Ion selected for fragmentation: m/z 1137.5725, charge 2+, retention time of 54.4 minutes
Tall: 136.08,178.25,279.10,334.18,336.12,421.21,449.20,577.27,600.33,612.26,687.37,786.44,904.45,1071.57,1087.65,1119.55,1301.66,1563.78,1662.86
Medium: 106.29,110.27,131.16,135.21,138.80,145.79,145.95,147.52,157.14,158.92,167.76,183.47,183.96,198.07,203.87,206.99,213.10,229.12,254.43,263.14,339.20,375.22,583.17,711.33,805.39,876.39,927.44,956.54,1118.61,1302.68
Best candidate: DYGLYVYVTEDGIVSPQIDK
Assignment confidence: uncertain
Close rivals: DYGLYVYVTEDGLVSPQIDK [uncertain]
These differ only by I and L, which have the same mass.
Assigned peaks for the first candidate: 375.22 -> y3+, 600.33 -> y5+, 687.37 -> y6+, 786.44 -> y7+, 956.54 -> y9+, 1071.57 -> y10+, 1301.66 -> y12+, 1563.78 -> y14+, 1662.86 -> y15+, 279.10 -> b2+, 336.12 -> b3+, 449.20 -> b4+, 612.26 -> b5+, 711.33 -> b6+, 904.45 -> y16-H2O++, 421.21 -> a4+, 229.12 -> internal ID, 263.14 -> internal YV, 334.18 -> internal YGL, 339.20 -> internal PQI, 136.08 -> imm Y

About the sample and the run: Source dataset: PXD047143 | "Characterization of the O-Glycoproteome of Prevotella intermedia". The sample under study is from Prevotella intermedia ATCC 25611 = DSM 20706. Sample conditions: strain: ATCC 25611. Protease: trypsin. Note that the instrument was Orbitrap Fusion Lumos.